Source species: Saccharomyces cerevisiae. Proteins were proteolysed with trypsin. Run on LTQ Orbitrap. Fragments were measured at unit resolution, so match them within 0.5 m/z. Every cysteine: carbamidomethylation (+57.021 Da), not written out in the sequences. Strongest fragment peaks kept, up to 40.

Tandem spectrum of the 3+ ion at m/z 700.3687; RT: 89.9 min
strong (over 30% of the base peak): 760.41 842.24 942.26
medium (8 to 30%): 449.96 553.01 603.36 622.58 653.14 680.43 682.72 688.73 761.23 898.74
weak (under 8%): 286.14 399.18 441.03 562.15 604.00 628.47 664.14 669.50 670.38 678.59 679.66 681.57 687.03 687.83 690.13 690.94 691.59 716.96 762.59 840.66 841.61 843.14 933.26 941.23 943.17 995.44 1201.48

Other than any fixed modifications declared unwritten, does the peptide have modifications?
Yes, this peptide carries a heavy SILAC label on R19.

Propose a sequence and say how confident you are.
SESIYSQVTSLHPAYIAAR[+6.0201] (prob. 0.99)

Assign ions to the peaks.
{"842.24": "y15^2+", "942.26": "y17^2+", "760.41": "y14^2+", "553.01": "y10^2+", "898.74": "y16^2+", "622.58": "y17-H2O^3+", "603.36": "y11^2+", "653.14": "y12^2+", "286.14": "b3-H2O", "399.18": "b4-H2O", "562.15": "b5-H2O", "995.44": "b9", "628.47": "y17^3+", "716.96": "y13^2+"}

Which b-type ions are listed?
b9.

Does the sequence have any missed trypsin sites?
None were missed.

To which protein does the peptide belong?
RNA polymerase-associated protein CTR9 (CTR9, P89105), residues 558 to 576.